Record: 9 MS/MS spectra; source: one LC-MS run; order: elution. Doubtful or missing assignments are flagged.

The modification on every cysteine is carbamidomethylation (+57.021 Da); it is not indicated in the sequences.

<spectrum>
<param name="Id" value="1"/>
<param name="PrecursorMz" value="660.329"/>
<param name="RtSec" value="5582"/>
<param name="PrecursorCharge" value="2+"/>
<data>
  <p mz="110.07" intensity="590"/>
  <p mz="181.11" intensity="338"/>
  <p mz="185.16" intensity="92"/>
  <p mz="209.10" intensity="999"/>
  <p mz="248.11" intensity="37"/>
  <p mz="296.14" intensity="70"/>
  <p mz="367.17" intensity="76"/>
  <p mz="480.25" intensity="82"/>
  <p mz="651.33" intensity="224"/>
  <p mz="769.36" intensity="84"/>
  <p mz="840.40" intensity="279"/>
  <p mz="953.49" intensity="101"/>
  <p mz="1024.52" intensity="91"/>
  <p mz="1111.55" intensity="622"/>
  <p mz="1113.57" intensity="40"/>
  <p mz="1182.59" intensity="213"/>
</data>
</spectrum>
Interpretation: HASAIAAGM[Oxidation]AFTR (70%); HASAIASGMAFTR (15%)
More than one peptide fits the precursor and some of the fragments.
Annotated peaks for the leading candidate: 769.36 [y7], 840.40 [y8], 953.49 [y9], 1024.52 [y10], 1111.55 [y11], 1182.59 [y12], 209.10 [b2], 296.14 [b3], 367.17 [b4], 480.25 [b5], 181.11 [a2], 651.33 [precursor-H2O 2+], 110.07 [imm H]

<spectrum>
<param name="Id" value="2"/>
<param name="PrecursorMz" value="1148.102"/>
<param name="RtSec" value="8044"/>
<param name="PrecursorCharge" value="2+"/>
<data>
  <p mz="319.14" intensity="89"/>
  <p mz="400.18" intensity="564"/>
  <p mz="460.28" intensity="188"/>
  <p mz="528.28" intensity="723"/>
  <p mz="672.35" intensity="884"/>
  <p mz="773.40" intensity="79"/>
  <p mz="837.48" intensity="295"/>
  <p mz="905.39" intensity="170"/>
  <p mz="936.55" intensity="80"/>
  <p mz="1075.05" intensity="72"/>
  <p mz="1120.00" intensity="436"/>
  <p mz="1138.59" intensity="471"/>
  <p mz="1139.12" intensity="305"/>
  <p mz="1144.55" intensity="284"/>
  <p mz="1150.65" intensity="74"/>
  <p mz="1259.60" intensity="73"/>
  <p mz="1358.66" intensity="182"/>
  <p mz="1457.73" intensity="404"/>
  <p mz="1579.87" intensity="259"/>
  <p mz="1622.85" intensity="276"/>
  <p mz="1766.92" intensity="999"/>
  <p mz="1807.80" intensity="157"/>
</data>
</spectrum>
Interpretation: LGGGDKPLVVVDYAHTPDALEK as its M+1 isotope (90%)
Theoretical neutral mass: 2293.1954 Da | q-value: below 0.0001 | Stretches of unproven order: L1-D5, P7-V9, Y13-H15, P17-D18, A19-K22
Annotated peaks: 460.28 [y4], 672.35 [y6], 773.40 [y7], 1144.55 [y10], 1259.60 [y11], 1358.66 [y12], 1457.73 [y13], 1766.92 [y16], 400.18 [b5], 528.28 [b6], 837.48 [b9], 936.55 [b10], 1150.65 [b12], 1622.85 [b16], 1138.59 [precursor-H2O 2+]

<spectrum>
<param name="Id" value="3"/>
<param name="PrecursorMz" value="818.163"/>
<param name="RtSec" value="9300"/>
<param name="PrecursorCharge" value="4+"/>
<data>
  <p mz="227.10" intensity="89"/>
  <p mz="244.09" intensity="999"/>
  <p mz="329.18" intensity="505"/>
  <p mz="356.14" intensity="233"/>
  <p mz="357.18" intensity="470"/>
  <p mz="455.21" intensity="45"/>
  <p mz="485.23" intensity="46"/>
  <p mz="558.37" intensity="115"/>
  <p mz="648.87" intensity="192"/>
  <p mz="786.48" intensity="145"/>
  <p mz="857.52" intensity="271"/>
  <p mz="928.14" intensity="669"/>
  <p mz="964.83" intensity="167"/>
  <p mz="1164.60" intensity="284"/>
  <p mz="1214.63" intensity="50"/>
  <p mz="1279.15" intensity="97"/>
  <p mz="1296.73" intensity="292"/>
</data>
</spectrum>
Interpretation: DAGIQPEEVSYINAHGTSTPAGDVAEVAAIKR as its M+3 isotope (85%); DAGIQPEEVSYIN[Deamidated]AHGTSTPAGDVAEVAAIKR as its M+2 isotope (5%)
A deamidated peptide is hard to tell from a heavier isotope of the unmodified one.
Theoretical neutral mass: 3265.6215 Da | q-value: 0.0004 | Stretches of unproven order: D1-G3, P6-V9, S10-T19, P20-V24, E26-V27, A28-R32
Annotated peaks for the leading candidate: 558.37 [y5], 786.48 [y7], 857.52 [y8], 1296.73 [y13], 648.87 [y13 2+], 1164.60 [y23 2+], 928.14 [y27 3+], 244.09 [b3], 357.18 [b4], 485.23 [b5], 329.18 [a4], 227.10 [int. PE], 356.14 [int. PEE]

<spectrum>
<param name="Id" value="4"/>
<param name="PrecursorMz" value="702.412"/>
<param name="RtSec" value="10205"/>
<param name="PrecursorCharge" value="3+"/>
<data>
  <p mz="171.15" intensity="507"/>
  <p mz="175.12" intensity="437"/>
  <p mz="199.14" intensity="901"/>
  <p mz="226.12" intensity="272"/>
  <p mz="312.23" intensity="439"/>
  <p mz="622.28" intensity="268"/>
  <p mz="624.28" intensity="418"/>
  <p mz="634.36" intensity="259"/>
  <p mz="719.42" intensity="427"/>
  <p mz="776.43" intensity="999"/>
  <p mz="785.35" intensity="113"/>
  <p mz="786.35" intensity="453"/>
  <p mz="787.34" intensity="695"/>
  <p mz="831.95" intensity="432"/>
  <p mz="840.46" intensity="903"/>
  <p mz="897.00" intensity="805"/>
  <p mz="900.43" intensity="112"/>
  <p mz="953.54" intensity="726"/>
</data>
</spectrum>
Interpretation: VVLLQNGLGVEEQLRPALR as its M+1 isotope (90%)
Theoretical neutral mass: 2103.2164 Da | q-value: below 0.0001 | Stretches of unproven order: G7-L8, G9-L18
Annotated peaks: 175.12 [y1], 634.36 [y11 2+], 719.42 [y13 2+], 776.43 [y14 2+], 840.46 [y15 2+], 897.00 [y16 2+], 953.54 [y17 2+], 199.14 [b2], 312.23 [b3], 831.95 [y15-NH3 2+], 171.15 [a2]

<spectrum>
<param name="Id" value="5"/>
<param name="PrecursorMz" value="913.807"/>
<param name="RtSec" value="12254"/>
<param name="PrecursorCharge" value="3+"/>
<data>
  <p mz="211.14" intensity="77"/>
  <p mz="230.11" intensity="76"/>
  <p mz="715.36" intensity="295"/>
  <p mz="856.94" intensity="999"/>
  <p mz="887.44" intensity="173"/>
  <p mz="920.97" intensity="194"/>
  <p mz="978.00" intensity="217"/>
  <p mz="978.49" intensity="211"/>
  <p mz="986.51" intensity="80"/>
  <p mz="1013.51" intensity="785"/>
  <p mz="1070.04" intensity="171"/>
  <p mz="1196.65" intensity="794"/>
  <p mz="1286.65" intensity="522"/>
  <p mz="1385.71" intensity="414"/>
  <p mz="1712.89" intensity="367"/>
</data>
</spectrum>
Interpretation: AASLEQIANGAPMVVGTHALFQEEVR as its M+1 isotope (90%)
Theoretical neutral mass: 2737.3857 Da | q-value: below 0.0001 | Stretches of unproven order: A1-S3, L4-Q6, G10-A11, P12-V14, G16-R26
Annotated peaks: 1286.65 [y11], 1385.71 [y12], 1712.89 [y15], 856.94 [y15 2+], 920.97 [y17 2+], 978.00 [y18 2+], 1013.51 [y19 2+], 1070.04 [y20 2+], 230.11 [b3]

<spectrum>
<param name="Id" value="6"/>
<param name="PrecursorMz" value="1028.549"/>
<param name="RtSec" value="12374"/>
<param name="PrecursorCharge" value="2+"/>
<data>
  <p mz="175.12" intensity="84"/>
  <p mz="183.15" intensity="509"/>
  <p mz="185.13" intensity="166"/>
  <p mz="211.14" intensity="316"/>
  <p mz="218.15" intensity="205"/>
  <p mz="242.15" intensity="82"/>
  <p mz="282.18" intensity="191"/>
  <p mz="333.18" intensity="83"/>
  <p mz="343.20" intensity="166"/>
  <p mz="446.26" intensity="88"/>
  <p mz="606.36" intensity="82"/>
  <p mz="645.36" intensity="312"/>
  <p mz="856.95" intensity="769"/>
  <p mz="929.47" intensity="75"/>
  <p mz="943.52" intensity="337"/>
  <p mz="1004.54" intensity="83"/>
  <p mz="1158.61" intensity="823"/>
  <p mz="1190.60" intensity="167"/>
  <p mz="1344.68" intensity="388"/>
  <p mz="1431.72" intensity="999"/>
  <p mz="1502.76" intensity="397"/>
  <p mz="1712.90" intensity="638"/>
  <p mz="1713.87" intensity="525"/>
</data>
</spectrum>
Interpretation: LAGTPLASWSQGLQAQLDAK as its M+1 isotope (99%)
Theoretical neutral mass: 2054.0797 Da | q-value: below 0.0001 | Stretches of unproven order: L1-A2, P5-L6, S10-Q11, G12-Q14, A15-Q16, A19-K20
Annotated peaks: 218.15 [y2], 333.18 [y3], 446.26 [y4], 645.36 [y6], 943.52 [y9], 1158.61 [y11], 1344.68 [y12], 1431.72 [y13], 1502.76 [y14], 1712.90 [y16], 856.95 [y16 2+], 185.13 [b2], 242.15 [b3], 343.20 [b4], 606.36 [b7-H2O], 183.15 [int. PL-CO], 211.14 [int. PL], 282.18 [int. PLA]

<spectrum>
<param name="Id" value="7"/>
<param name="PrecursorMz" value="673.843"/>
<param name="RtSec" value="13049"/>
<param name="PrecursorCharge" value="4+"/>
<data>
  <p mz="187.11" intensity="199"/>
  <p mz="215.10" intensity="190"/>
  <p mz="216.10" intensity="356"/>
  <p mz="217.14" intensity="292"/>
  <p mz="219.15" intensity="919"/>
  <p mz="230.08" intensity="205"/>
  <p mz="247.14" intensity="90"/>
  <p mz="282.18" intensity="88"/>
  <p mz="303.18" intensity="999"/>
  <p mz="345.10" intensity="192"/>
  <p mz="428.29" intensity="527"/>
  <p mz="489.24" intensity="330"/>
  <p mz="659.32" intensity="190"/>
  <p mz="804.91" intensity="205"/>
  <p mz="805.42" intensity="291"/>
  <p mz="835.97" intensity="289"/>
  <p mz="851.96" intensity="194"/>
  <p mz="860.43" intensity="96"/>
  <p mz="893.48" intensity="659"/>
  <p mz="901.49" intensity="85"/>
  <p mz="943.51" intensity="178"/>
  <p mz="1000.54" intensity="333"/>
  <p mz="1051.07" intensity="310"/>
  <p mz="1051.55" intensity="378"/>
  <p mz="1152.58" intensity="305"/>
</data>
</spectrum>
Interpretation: VDNDFTDVDGAYFREILHGVPAIK as its M+1 isotope (85%)
Theoretical neutral mass: 2690.3340 Da | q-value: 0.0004 | Stretches of unproven order: V1-D2, N3-F5, D7-V8, G10-V20, P21-K24
Annotated peaks: 428.29 [y4], 835.97 [y15 2+], 893.48 [y16 2+], 1000.54 [y18 2+], 1051.07 [y19 2+], 215.10 [b2], 187.11 [a2], 282.18 [int. PAI], 345.10 [int. DND]

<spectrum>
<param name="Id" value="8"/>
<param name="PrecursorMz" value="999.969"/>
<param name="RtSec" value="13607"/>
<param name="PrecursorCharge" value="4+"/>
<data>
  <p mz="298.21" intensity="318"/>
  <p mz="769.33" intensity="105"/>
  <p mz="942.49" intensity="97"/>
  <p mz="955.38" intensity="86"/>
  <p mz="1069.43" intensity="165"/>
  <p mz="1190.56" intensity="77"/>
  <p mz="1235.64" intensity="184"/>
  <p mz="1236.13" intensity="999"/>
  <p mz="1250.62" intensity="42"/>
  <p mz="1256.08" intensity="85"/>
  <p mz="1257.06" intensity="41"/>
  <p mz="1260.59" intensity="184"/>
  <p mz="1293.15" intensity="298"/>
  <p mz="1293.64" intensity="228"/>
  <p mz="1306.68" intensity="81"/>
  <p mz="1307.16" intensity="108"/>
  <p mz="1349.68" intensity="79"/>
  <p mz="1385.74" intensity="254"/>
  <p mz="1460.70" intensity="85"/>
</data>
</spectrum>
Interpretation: LHN[Deamidated]EKVLDGYDSLMTTNLLHGFLWQNGEAMNYDR as its M+1 isotope (50%); LHNEKVLDGYDSLMTTNLLHGFLWQNGEAMNYDR as its M+2 isotope (5%)
A deamidated peptide is hard to tell from a heavier isotope of the unmodified one.
Annotated peaks for the leading candidate: 769.33 [y6], 955.38 [y8], 1069.43 [y9], 1190.56 [y20 2+], 1256.08 [y21 2+], 1250.62 [b22 2+], 1307.16 [b23 2+]

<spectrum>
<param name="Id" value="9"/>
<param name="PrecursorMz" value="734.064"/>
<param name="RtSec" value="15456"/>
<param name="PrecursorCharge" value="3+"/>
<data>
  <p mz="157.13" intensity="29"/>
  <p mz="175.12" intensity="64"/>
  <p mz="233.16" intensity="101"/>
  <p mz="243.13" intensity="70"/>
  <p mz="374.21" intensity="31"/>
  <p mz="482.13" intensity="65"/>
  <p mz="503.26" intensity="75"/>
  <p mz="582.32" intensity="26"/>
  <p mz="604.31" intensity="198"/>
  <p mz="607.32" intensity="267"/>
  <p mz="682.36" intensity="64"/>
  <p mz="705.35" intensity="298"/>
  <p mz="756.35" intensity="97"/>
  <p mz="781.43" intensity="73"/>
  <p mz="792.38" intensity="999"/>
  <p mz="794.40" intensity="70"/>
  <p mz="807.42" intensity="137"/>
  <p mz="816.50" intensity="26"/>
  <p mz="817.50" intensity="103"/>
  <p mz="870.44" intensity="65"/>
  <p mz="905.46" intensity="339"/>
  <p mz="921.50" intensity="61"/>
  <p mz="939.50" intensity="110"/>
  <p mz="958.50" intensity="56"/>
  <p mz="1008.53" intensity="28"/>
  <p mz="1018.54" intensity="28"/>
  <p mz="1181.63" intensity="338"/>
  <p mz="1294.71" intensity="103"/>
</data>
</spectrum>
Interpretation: GGVFAHLVGTLELLSTTEQAR as its M+1 isotope (99%)
Theoretical neutral mass: 2198.1695 Da | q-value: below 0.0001 | Stretches of unproven order: G1-L7, G9-T10, L11-E12, Q19-A20
Annotated peaks: 175.12 [y1], 374.21 [y3], 503.26 [y4], 604.31 [y5], 705.35 [y6], 792.38 [y7], 905.46 [y8], 1018.54 [y9], 682.36 [b7], 781.43 [b8], 939.50 [b10], 1181.63 [b12], 1294.71 [b13], 921.50 [b10-H2O], 582.32 [b12-H2O 2+], 243.13 [int. LE]

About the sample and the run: Source species: Pseudomonas putida KT2440. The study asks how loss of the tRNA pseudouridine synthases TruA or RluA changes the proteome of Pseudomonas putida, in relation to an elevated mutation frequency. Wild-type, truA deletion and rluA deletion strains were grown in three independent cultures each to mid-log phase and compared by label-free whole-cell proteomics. Recorded for this sample: strain: PaW85 (KT2440 isogenic); material: whole cells; genotype: wild type; medium: M9 glucose + casamino acids; time: mid-log phase. The digesting enzyme was trypsin. Data acquired on LTQ Orbitrap XL.